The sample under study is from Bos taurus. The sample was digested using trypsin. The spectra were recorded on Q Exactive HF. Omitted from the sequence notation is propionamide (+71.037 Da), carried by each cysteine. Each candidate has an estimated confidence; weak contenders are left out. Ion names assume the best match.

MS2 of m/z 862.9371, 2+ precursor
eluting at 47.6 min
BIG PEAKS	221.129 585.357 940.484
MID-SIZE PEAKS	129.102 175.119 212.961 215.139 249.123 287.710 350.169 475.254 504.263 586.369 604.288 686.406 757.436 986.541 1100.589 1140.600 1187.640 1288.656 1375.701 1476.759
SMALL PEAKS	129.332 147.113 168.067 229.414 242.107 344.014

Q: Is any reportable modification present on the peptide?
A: No modification to report.

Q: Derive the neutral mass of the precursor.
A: Neutral mass = 2 × (m/z − 1.00728) = 1723.860 Da.

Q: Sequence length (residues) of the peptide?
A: It contains 16 residues.

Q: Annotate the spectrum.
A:
y1	147.113
y5	585.357
y6	686.406
y7	757.436
y9	986.541
y10	1100.589
y11	1187.640
y12	1288.656
y13	1375.701
y14	1476.759
b2	249.123
b3	350.169
y1-H2O	129.102
a2	221.129

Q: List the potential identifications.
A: TFTSTSNTQATPDLLK
Posterior probability: 99%